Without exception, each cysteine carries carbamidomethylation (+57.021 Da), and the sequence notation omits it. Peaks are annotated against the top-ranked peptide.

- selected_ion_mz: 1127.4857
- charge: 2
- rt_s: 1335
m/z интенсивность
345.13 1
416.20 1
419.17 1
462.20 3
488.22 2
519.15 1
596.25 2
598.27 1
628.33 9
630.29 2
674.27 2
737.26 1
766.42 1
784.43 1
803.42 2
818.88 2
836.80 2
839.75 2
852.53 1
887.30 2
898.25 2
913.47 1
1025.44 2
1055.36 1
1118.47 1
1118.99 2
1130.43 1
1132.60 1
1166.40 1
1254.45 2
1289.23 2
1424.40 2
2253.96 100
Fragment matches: 345.13 -> b4-H2O, 462.20 -> b5, 628.33 -> y7, 737.26 -> b7, 766.42 -> y8-H2O, 784.43 -> y8, 913.47 -> y9, 1055.36 -> b10, 1118.47 -> parent-H2O++, 1254.45 -> b12, 2253.96 -> parent
Best hit: GGM[Oxidation]TVCDTCGAQSERPGPVAST [very likely, 90%]
Chemical formula: C87H144N28O36S3
Share of listed intensity explained: 76%
Taxon: Caulobacter vibrioides
Neutral mass: 2252.957 Da
Residues the ladder does not order: G1-V5, C6-D7, T8-G10, A11-Q12, P16-T22

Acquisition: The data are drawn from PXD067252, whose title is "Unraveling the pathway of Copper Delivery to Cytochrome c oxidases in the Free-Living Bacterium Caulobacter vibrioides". This one is from Caulobacter vibrioides NA1000. Recorded for this sample: strain: NA1000; material: whole cells. Digested with trypsin. Acquisition instrument: timsTOF Pro.